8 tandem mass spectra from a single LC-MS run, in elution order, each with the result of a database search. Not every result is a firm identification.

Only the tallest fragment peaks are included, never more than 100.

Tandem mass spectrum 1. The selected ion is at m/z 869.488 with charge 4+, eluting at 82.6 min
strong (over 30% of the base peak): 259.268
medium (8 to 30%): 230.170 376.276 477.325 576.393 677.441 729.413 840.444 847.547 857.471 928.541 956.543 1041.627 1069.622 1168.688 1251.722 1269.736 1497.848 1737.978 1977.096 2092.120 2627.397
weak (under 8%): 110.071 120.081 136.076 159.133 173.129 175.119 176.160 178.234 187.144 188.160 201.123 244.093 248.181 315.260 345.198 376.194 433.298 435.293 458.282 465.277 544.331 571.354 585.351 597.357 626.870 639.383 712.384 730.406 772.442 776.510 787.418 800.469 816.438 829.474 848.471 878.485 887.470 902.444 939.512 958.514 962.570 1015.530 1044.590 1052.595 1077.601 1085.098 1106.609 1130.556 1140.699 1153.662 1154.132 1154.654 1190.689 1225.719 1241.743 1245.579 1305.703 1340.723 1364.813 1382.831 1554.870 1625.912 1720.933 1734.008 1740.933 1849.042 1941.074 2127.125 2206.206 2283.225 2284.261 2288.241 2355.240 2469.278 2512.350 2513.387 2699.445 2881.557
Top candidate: [TMT6plex]-DLRDQVIVTIDGADAK[TMT6plex]DLDDAVTVTK[TMT6plex] via the M+1 peak (99%)
Measured neutral mass: 3473.923 Da (M+1 peak)
Ion assignments: 376.28 [y1 +K[TMT6plex]] | 477.33 [y2 +T] | 576.39 [y3 +V] | 677.44 [y4 +T] | 776.51 [y5 +V] | 847.55 [y6 +A] | 962.57 [y7 +D] | 1077.60 [y8 +D] | 1190.69 [y9 +L] | 1305.70 [y10 +D] | 1734.01 [y12 +AK[TMT6plex]] | 1849.04 [y13 +D] | 1977.10 [y15 +GA] | 2092.12 [y16 +D] | 345.20 [b1 +[TMT6plex]-D] | 458.28 [b2 +L] | 729.41 [b4 +RD] | 857.47 [b5 +Q] | 956.54 [b6 +V] | 1069.62 [b7 +I] | 1168.69 [b8 +V] | 1269.74 [b9 +T] | 1382.83 [b10 +I] | 1497.85 [b11 +D] | 1554.87 [b12 +G] | 1625.91 [b13 +A] | 1740.93 [b14 +D] | 2284.26 [b17 +AK[TMT6plex]D] | 2512.35 [b19 +LD] | 2627.40 [b20 +D] | 2288.24 [y18-H2O] | 597.36 [b3-NH3] | 712.38 [b4-NH3] | 840.44 [b5-NH3] | 939.51 [b6-NH3] | 1052.60 [b7-NH3] | 1251.72 [b9-H2O] | 1364.81 [b10-H2O] | 1340.72 [b21-H2O 2+] | 829.47 [a5] | 928.54 [a6] | 1041.63 [a7] | 1140.70 [a8] | 1241.74 [a9] | 173.13 [VT-CO internal] | 201.12 [VT internal] | 244.09 [DQ internal] | 544.33 [DAK[TMT6plex] internal] | 230.17 [whole tag]

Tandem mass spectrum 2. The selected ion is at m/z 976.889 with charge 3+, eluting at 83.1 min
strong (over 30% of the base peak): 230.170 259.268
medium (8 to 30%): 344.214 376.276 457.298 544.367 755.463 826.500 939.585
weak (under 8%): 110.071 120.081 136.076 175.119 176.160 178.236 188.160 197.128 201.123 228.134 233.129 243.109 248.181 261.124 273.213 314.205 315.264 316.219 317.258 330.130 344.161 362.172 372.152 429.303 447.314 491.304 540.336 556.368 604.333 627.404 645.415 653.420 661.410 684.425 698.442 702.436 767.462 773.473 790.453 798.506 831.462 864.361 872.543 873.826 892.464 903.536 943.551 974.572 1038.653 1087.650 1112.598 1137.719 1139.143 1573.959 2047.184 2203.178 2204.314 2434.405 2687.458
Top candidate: [TMT6plex]-GAVVAAGAIVVN[Deamidated]DVEPYTVVAGTPAK[TMT6plex] via the M+1 peak (75%); [TMT6plex]-GAVVAAGAIVVNDVEPYTVVAGTPAK[TMT6plex] via the M+2 peak (10%)
Measured neutral mass: 2927.645 Da (M+1 peak)
Ion assignments (best match): 376.28 [y1 +K[TMT6plex]] | 447.31 [y2 +A] | 544.37 [y3 +P] | 645.42 [y4 +T] | 702.44 [y5 +G] | 773.47 [y6 +A] | 872.54 [y7 +V] | 457.30 [b3 +[TMT6plex]-GAV] | 556.37 [b4 +V] | 627.40 [b5 +A] | 698.44 [b6 +A] | 755.46 [b7 +G] | 826.50 [b8 +A] | 939.59 [b9 +I] | 1038.65 [b10 +V] | 1137.72 [b11 +V] | 314.21 [y4-H2O 2+] | 684.43 [y5-H2O] | 429.30 [a3] | 798.51 [a8] | 228.13 [VAG internal] | 330.13 [VN[Deamidated]D internal] | 344.16 [PYT-H2O internal] | 362.17 [PYT internal] | 136.08 [immonium Y] | 230.17 [whole tag]

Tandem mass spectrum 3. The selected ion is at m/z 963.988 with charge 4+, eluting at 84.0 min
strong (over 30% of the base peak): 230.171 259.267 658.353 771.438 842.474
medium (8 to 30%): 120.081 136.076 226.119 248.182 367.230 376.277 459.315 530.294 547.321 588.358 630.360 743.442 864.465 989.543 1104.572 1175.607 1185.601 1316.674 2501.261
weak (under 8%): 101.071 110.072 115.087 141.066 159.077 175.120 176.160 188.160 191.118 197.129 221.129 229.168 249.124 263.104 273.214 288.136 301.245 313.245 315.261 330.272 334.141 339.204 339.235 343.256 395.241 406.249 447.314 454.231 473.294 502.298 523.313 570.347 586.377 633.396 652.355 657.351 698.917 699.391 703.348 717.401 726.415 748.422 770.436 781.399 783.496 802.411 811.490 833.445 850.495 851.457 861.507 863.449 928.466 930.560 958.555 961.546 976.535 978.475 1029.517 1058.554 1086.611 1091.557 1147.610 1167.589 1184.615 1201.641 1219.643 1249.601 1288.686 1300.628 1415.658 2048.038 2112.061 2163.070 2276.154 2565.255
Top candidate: [TMT6plex]-HYQIAFN[Deamidated]AIPQIDK[TMT6plex]FQDN[Deamidated]GYTFEEM[Oxidation]K[TMT6plex] (90%)
Measured neutral mass: 3851.923 Da
Ion assignments: 376.28 [y1 +K[TMT6plex]] | 523.31 [y2 +M[Oxidation]] | 652.36 [y3 +E] | 781.40 [y4 +E] | 928.47 [y5 +F] | 1029.52 [y6 +T] | 1249.60 [y8 +GY] | 2565.26 [y17] | 367.23 [b1 +[TMT6plex]-H] | 530.29 [b2 +Y] | 658.35 [b3 +Q] | 771.44 [b4 +I] | 842.47 [b5 +A] | 989.54 [b6 +F] | 1104.57 [b7 +N[Deamidated]] | 1175.61 [b8 +A] | 1288.69 [b9 +I] | 459.32 [y2-CH4SO] | 588.36 [y3-CH4SO] | 717.40 [y4-CH4SO] | 864.47 [y5-CH4SO] | 1185.60 [y8-CH4SO] | 1300.63 [y9-CH4SO] | 1415.66 [y10-CH4SO] | 2048.04 [y13-CH4SO] | 2163.07 [y14-CH4SO] | 2276.15 [y15-CH4SO] | 2501.26 [y17-CH4SO] | 339.24 [a1] | 502.30 [a2] | 630.36 [a3] | 743.44 [a4] | 961.55 [a6] | 1147.61 [a8] | 221.13 [TF-CO internal] | 226.12 [PQ internal] | 249.12 [TF internal] | 263.10 [FN[Deamidated] internal] | 334.14 [AFN[Deamidated] internal] | 339.20 [IPQ internal] | 454.23 [PQID internal] | 473.29 [DK[TMT6plex] internal] | 586.38 [IDK[TMT6plex] internal] | 633.40 [K[TMT6plex]FQ internal] | 748.42 [DK[TMT6plex]FQ internal] | 811.49 [PQIDK[TMT6plex] internal] | 958.56 [PQIDK[TMT6plex]F internal] | 101.07 [immonium Q] | 110.07 [immonium H] | 120.08 [immonium F] | 136.08 [immonium Y] | 230.17 [whole tag]

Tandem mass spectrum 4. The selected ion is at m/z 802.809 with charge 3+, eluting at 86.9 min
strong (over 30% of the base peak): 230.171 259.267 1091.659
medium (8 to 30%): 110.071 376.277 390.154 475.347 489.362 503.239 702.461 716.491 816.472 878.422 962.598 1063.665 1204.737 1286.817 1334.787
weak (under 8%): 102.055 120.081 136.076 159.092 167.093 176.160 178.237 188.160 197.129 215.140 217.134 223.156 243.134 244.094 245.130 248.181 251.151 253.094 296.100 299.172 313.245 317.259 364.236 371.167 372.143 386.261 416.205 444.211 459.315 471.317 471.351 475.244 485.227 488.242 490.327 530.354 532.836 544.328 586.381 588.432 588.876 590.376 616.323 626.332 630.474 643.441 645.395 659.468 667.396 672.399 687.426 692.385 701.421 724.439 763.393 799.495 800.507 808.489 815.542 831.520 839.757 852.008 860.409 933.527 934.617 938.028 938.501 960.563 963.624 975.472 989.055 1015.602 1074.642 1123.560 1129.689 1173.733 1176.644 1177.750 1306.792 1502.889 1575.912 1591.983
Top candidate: [TMT6plex]-K[TMT6plex]DLFELELEN[Deamidated]GAVLK[TMT6plex] (90%)
Measured neutral mass: 2405.405 Da
Ion assignments: 376.28 [y1 +K[TMT6plex]] | 489.36 [y2 +L] | 588.43 [y3 +V] | 659.47 [y4 +A] | 716.49 [y5 +G] | 831.52 [y6 +N[Deamidated]] | 960.56 [y7 +E] | 702.46 [b2 +[TMT6plex]-K[TMT6plex]D] | 815.54 [b3 +L] | 1091.66 [b5 +FE] | 1204.74 [b6 +L] | 667.40 [b7 2+ +E] | 1575.91 [b9 +LE] | 471.35 [y2-H2O] | 1063.67 [a5] | 244.09 [N[Deamidated]GA internal] | 102.06 [immonium E] | 120.08 [immonium F] | 230.17 [whole tag]

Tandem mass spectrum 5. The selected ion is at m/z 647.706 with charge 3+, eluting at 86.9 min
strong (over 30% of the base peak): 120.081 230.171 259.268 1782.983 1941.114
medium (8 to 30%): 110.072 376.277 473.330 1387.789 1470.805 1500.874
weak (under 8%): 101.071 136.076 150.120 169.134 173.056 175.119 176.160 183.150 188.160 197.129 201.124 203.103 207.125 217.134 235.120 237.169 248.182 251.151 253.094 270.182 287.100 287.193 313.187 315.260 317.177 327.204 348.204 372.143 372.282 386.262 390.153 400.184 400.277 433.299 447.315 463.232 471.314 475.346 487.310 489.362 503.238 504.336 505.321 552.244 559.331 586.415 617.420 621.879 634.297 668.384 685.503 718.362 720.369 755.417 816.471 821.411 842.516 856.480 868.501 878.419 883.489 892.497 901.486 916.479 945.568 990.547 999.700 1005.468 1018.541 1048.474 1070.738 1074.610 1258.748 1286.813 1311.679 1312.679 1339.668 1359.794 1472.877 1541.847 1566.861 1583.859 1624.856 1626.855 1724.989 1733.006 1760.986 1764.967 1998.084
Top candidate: [TMT6plex]-GLAPLGEEYASILK[TMT6plex] with a sodium ion in place of a proton (+21.982 Da) (unlocalised) (40%)
Measured neutral mass: 1940.096 Da
Ion assignments: 376.28 [y1 +K[TMT6plex]] | 489.36 [y2 +L] | 1074.61 [y7] | 1470.81 [y11] | 1541.85 [y12 +A] | 287.19 [b1 +[TMT6plex]-G] | 400.28 [b2 +L] | 471.31 [b3 +A] | 1018.54 [b8] | 1339.67 [b11 +YAS] | 372.28 [a2] | 990.55 [a8] | 1311.68 [a11] | 1941.11 [precursor] | 136.08 [immonium Y] | 230.17 [whole tag] | 1312.68 [a11 isotope]

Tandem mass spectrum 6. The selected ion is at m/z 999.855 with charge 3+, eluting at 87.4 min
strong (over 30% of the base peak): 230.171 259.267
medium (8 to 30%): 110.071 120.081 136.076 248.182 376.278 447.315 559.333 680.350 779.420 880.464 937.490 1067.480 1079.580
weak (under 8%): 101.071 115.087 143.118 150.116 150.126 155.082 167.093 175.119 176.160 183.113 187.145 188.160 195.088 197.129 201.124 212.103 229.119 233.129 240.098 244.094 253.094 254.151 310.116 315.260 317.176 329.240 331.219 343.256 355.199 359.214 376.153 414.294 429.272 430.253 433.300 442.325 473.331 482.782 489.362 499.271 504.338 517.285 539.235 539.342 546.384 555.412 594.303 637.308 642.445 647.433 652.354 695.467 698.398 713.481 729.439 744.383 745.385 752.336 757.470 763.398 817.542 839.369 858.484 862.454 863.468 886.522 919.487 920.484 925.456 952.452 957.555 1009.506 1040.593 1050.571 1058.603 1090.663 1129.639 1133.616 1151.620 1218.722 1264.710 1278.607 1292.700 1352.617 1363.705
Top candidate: [TMT6plex]-EYDDSIDLGDIEALQGVSK[TMT6plex]FPAR via the M+1 peak (85%)
Measured neutral mass: 2996.543 Da (M+1 peak)
Ion assignments: 175.12 [y1 +R] | 1090.66 [y8] | 1218.72 [y9 +Q] | 359.21 [b1 +[TMT6plex]-E] | 637.31 [b3 +YD] | 752.34 [b4 +D] | 839.37 [b5 +S] | 952.45 [b6 +I] | 1067.48 [b7 +D] | 1352.62 [b10 +LGD] | 331.22 [a1] | 101.07 [immonium Q] | 120.08 [immonium F] | 136.08 [immonium Y] | 230.17 [whole tag]

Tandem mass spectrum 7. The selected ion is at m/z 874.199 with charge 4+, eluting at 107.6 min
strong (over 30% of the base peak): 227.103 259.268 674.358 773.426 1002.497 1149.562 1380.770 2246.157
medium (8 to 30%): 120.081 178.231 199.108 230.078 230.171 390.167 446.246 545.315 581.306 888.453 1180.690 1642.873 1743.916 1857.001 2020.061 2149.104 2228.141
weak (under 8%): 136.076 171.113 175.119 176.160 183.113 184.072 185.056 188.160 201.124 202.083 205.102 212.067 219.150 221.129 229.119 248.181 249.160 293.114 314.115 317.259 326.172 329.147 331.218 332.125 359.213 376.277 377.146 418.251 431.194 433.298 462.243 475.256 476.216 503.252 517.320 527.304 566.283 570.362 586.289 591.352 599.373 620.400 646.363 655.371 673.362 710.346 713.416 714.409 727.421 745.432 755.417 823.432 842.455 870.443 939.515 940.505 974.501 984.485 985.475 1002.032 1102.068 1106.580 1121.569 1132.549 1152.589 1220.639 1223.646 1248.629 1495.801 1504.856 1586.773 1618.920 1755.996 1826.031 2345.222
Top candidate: [TMT6plex]-ESVEVN[Deamidated]NFVPEYLTFDAEK[TMT6plex]LEGTFTR (98%)
Measured neutral mass: 3492.767 Da
Ion assignments: 175.12 [y1 +R] | 581.31 [y5] | 710.35 [y6 +E] | 823.43 [y7 +L] | 1180.69 [y8 +K[TMT6plex]] | 655.37 [y9 2+ +E] | 1380.77 [y10 +A] | 1495.80 [y11 +D] | 1642.87 [y12 +F] | 1743.92 [y13 +T] | 1857.00 [y14 +L] | 2020.06 [y15 +Y] | 2149.10 [y16 +E] | 2246.16 [y17 +P] | 2345.22 [y18 +V] | 359.21 [b1 +[TMT6plex]-E] | 446.25 [b2 +S] | 545.32 [b3 +V] | 674.36 [b4 +E] | 773.43 [b5 +V] | 888.45 [b6 +N[Deamidated]] | 1002.50 [b7 +N] | 1149.56 [b8 +F] | 1248.63 [b9 +V] | 646.36 [y9-H2O 2+] | 2228.14 [y17-H2O] | 527.30 [b3-H2O] | 755.42 [b5-H2O] | 870.44 [b6-H2O] | 984.49 [b7-H2O] | 985.48 [b7-NH3] | 331.22 [a1] | 418.25 [a2] | 517.32 [a3] | 745.43 [a5] | 974.50 [a7] | 1121.57 [a8] | 1220.64 [a9] | 199.11 [PE-CO internal] | 201.12 [VE-CO internal] | 202.08 [N[Deamidated]N-CO internal] | 227.10 [PE internal] | 229.12 [VE internal] | 230.08 [N[Deamidated]N internal] | 293.11 [EY internal] | 326.17 [VPE internal] | 329.15 [VN[Deamidated]N internal] | 377.15 [N[Deamidated]NF internal] | 390.17 [PEY internal] | 476.22 [VN[Deamidated]NF internal] | 503.25 [PEYL internal] | 120.08 [immonium F] | 136.08 [immonium Y] | 230.17 [whole tag]

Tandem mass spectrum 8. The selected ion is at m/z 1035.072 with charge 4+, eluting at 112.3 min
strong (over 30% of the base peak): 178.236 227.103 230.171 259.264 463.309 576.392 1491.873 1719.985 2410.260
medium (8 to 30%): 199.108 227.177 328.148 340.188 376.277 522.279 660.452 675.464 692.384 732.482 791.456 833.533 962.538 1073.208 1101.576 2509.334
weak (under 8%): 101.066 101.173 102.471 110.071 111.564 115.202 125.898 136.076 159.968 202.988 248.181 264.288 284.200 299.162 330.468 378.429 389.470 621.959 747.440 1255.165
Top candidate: [TMT6plex]-EYAVVNLDK[TMT6plex]LN[Deamidated]GFAEGTEVTPELLLETGVISK[TMT6plex] (65%); [TMT6plex]-EYAVVN[Deamidated]LDK[TMT6plex]LNGFAEGTEVTPELLLETGVISK[TMT6plex] (20%)
Measured neutral mass: 4136.259 Da
Ion assignments (best match): 376.28 [y1 +K[TMT6plex]] | 463.31 [y2 +S] | 576.39 [y3 +I] | 675.46 [y4 +V] | 732.48 [y5 +G] | 833.53 [y6 +T] | 522.28 [b2 +[TMT6plex]-EY] | 692.38 [b4 +AV] | 791.46 [b5 +V] | 2410.26 [b18] | 2509.33 [b19 +V] | 1255.17 [b19 2+] | 328.15 [TPE internal] | 340.19 [PEL internal] | 136.08 [immonium Y] | 230.17 [whole tag]

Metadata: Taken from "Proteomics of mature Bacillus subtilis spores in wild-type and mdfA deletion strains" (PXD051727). The biological source of the sample is Bacillus subtilis PY79. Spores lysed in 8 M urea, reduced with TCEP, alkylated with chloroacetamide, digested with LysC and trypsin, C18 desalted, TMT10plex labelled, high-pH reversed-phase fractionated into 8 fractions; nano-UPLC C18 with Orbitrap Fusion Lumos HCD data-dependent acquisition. Recorded for this sample: strain: PY79; material: mature spores; extract: high pH reversed-phase peptide fraction; fraction: 4. The protease here was trypsin.